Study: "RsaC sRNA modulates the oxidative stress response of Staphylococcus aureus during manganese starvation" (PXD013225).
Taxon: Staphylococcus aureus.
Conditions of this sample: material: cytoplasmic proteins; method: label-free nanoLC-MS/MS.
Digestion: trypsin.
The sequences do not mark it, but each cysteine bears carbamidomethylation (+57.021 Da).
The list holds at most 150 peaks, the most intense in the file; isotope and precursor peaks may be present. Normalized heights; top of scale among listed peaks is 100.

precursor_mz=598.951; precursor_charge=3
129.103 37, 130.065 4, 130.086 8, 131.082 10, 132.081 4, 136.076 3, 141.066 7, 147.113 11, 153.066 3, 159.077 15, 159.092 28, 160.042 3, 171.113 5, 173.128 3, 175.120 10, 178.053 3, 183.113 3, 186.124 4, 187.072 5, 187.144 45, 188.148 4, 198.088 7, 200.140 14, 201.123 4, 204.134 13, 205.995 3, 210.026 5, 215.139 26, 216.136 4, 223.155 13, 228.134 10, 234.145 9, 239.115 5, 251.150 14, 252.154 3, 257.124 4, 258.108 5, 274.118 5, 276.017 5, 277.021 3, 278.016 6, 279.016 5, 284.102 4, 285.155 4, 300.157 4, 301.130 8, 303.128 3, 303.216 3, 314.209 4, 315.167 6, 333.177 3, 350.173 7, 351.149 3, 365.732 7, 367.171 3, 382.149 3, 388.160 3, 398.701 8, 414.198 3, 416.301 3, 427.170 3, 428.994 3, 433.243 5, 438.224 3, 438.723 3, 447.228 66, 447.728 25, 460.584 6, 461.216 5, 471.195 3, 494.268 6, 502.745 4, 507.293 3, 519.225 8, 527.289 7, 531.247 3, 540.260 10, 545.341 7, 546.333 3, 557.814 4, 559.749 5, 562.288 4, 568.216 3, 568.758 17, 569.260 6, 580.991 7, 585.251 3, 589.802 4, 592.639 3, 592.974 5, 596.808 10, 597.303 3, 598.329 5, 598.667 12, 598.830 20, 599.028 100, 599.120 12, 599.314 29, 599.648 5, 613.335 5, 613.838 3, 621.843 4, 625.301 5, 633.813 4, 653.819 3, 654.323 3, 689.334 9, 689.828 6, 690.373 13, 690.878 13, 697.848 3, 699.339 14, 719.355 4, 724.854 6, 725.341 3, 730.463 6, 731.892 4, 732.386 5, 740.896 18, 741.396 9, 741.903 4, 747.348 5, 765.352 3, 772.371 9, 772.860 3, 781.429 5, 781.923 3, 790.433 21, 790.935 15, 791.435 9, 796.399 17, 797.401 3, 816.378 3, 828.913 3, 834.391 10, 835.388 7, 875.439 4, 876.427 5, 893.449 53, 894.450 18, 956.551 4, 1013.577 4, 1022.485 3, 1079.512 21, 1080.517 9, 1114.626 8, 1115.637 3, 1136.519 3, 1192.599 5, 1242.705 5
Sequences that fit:
  GTGSWNLGEPPHEGTQK	0.99
PTMs: none; Molecular formula: C77H115N23O27; Bonds covered: 12 of 16; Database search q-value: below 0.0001; Source protein: Low molecular weight protein-tyrosine-phosphatase PtpA (ptpA, P0C5D2); Position in protein: 40-56; Neutral mass: 1793.831 Da; Order taken from the database: G1-T2, G3-S4, G14-Q16
Peak identities: 147.113 (y1) | 433.243 (y4) | 562.288 (y5) | 699.339 (y6) | 350.173 (y6 2+) | 796.399 (y7) | 398.701 (y7 2+) | 893.449 (y8) | 447.228 (y8 2+) | 1022.485 (y9) | 1079.512 (y10) | 540.260 (y10 2+) | 1192.599 (y11) | 596.808 (y11 2+) | 653.819 (y12 2+) | 159.077 (b2) | 303.128 (b4) | 129.103 (y1-H2O) | 130.086 (y1-NH3) | 875.439 (y8-H2O) | 876.427 (y8-NH3) | 438.224 (y8-H2O 2+) | 502.745 (y9-H2O 2+) | 531.247 (y10-H2O 2+) | 141.066 (b2-H2O) | 198.088 (b3-H2O) | 471.195 (b5-H2O) | 585.251 (b6-H2O) | 131.082 (a2) | 285.155 (int NLG) | 300.157 (int LGE) | 388.160 (int SWN) | 414.198 (int NLGE) | 461.216 (int EPPH) | 159.092 (immonium W) | 438.723 (y8-H2O 2+ 13C) | 447.728 (y8 2+ 13C) | 654.323 (y12 2+ 13C) | 797.401 (y7 13C) | 894.450 (y8 13C) | 1080.517 (y10 13C)
Likely also present: TLVTHQTGPEGKEIKR, 3+, precursor 598.67. Ions: 175.120 (y1) | 215.139 (b2) | 303.216 (y2) | 314.209 (b3) | 416.301 (y3) | 545.341 (y4) | 730.463 (y6) | 956.551 (y8) | 1013.577 (y9) | 1114.626 (y10)